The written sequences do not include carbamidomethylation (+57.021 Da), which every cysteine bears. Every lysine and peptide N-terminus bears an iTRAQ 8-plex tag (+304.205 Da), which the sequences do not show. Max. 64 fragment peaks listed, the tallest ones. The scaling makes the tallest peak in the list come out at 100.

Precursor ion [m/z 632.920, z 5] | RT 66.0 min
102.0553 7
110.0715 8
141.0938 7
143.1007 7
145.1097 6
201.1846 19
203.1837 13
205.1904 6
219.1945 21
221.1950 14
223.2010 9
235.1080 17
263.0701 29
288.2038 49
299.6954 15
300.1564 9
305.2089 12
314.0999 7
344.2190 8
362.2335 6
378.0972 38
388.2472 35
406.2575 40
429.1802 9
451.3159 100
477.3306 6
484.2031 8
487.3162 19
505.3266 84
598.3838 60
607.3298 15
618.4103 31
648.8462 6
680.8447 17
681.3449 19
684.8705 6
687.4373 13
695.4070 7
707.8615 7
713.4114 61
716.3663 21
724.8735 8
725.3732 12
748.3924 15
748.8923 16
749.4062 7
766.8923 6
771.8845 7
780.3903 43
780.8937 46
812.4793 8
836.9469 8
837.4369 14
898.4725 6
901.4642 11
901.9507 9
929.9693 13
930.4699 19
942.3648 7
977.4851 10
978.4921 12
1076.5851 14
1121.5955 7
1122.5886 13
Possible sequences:
- TVLSANADHM[+15.9949]AQIEGLM[+15.9949]DDVDFK | 0.99
Molecular formula: C121[13C]14H218N34[15N]2O46S2
Calculated mass: 3159.5678 Da
Share of listed intensity explained: 65%
Bond coverage: 13 of 22
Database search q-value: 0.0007
Stretches of unproven order: S4-D8, I13-G15, L16-D19
Ions assigned:
102.0553 7 imm E
110.0715 8 imm H
141.0938 7 ?
143.1007 7 ?
145.1097 6 ?
201.1846 19 ?
203.1837 13 ?
205.1904 6 ?
219.1945 21 ?
221.1950 14 ?
223.2010 9 ?
235.1080 17 ?
263.0701 29 internal M[+15.9949]D
288.2038 49 ?
299.6954 15 y2++
300.1564 9 internal IEG
305.2089 12 cleaved tag
314.0999 7 ?
344.2190 8 ?
362.2335 6 ?
378.0972 38 internal M[+15.9949]DD
388.2472 35 ?
406.2575 40 b1
429.1802 9 ?
451.3159 100 y1
477.3306 6 a2
484.2031 8 internal HM[+15.9949]AQ
487.3162 19 b2-H2O
505.3266 84 b2
598.3838 60 y2
607.3298 15 b9++
618.4103 31 b3
648.8462 6 ?
680.8447 17 b10++
681.3449 19 b10++ M+1
684.8705 6 ?
687.4373 13 b4-H2O
695.4070 7 y3-H2O
707.8615 7 ?
713.4114 61 y3
716.3663 21 b11++
724.8735 8 ?
725.3732 12 ?
748.3924 15 ?
748.8923 16 ?
749.4062 7 ?
766.8923 6 ?
771.8845 7 b12-NH3++
780.3903 43 b12++
780.8937 46 b12++ M+1
812.4793 8 y4
836.9469 8 ?
837.4369 14 ?
898.4725 6 ?
901.4642 11 ?
901.9507 9 ?
929.9693 13 b15++
930.4699 19 b15++ M+1
942.3648 7 ?
977.4851 10 ?
978.4921 12 ?
1076.5851 14 b8
1121.5955 7 ?
1122.5886 13 ?

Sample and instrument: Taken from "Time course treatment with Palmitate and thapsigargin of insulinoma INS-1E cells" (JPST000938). The sample comes from Rattus rattus. Sample conditions: material: INS-1E insulinoma cells; strain: INS-1E. Enzyme: trypsin. MS2 spectra: HCD, acquired on LTQ Orbitrap Velos.